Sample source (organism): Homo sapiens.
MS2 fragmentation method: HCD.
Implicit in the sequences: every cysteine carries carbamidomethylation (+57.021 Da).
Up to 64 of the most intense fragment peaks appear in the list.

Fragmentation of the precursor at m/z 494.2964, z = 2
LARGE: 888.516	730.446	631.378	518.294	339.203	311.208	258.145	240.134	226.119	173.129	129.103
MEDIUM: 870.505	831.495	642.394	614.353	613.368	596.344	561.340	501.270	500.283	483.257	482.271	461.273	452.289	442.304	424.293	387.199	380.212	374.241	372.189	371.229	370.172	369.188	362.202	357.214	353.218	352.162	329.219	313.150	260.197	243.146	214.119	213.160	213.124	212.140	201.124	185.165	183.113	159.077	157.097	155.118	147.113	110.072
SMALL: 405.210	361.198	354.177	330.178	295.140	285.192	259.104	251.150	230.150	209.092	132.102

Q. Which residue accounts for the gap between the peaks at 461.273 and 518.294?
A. The residue mass of glycine (G) is 57.021, which matches the gap of 57.021.

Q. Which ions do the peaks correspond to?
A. y1 +L 132.10; y2 +K 260.20; y3 +N 374.24; y4 +S 461.27; y5 +G 518.29; y6 +I 631.38; y7 +V 730.45; y8 +T 831.50; y9 +G 888.52; b2 +VG 157.10; b3 +T 258.15; b4 +V 357.21; b7 +IGS 614.35; y5-H2O 500.28; y5-NH3 501.27; y6-H2O 613.37; y9-H2O 870.51; b3-H2O 240.13; b4-H2O 339.20; b5-H2O 452.29; b7-H2O 596.34; a2 129.10; a3 230.15; a4 329.22; int. GT 159.08; int. TV-CO 173.13; int. TV-H2O 183.11; int. VI-CO 185.17; int. TV 201.12; int. VI 213.16; int. NK 243.15; int. GSN 259.10; int. SNK 330.18; int. GTVI 371.23; int. IGSN 372.19; int. GSNK 387.20

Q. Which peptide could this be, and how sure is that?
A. VGTVIGSNKL
Reliability: very high, 99%

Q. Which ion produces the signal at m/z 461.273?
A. m/z 461.273: y4, the last 4 residues (SNKL), charge 1+.

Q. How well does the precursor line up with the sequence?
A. Against the calculated m/z of 494.2953, the error is +2.2 ppm.

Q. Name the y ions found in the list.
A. y1, y2, y3, y4, y5, y6, y7, y8 and y9.

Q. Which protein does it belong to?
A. Poly [ADP-ribose] polymerase 1 (PARP1, P09874), residues 592 to 601.